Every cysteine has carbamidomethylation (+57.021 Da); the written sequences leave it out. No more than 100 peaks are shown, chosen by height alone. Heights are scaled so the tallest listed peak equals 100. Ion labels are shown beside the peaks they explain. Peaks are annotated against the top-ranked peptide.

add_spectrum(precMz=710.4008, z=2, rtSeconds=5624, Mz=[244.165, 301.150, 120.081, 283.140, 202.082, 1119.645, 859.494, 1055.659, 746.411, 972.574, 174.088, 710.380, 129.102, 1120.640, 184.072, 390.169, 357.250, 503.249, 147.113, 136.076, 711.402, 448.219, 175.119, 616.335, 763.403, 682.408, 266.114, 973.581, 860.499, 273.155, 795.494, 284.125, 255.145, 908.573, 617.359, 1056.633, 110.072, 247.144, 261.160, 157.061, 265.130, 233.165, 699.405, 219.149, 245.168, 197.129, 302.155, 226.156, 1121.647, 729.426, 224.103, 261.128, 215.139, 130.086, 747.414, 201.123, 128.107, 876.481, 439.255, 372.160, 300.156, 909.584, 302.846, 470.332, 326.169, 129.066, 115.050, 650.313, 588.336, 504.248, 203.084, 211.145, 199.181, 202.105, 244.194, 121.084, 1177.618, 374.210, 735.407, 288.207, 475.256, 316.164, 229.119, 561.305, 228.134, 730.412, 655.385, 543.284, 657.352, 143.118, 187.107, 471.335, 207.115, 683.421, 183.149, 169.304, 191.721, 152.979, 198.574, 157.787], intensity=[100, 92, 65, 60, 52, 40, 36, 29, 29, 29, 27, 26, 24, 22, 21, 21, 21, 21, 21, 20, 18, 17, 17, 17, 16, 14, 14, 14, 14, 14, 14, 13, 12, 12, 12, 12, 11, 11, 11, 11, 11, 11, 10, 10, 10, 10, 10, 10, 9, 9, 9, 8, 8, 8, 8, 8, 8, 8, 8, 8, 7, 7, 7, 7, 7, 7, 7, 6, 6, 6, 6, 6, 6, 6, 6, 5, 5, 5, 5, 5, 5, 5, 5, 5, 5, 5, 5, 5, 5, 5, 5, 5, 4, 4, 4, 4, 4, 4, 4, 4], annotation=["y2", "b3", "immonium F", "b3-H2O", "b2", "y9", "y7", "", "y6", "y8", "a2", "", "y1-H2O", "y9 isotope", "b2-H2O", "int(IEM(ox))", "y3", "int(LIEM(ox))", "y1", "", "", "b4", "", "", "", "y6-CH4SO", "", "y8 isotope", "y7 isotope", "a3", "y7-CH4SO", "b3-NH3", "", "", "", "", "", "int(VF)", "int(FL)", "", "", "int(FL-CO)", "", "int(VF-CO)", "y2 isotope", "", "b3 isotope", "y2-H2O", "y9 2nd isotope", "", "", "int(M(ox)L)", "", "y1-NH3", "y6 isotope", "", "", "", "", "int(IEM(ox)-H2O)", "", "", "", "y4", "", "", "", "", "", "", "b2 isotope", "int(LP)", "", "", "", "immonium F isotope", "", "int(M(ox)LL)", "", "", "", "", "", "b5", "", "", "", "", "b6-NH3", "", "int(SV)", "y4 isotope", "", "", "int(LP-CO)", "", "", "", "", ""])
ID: NSVFLIEM(ox)LLPK - very high
PTMs: oxidation on M8
Molecular formula: C66H110N14O18S
Calculated mass: 1418.7843 Da
Precursor error: +1.9 ppm
Backbone bonds with an ion: 9 of 11
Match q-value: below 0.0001
Source protein: Diamine oxidase [copper-containing] (Aoc1, Q8JZQ5)
Taxon: Mus musculus
Neutral mass: 1418.787 Da
Order taken from the database: N1-S2, E7-M8

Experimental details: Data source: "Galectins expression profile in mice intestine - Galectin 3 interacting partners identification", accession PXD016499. Derived from Mus musculus. Experimental condition: strain: C57BL/6; material: jejunum enterocytes. Protease: trypsin. MS/MS fragmentation: HCD.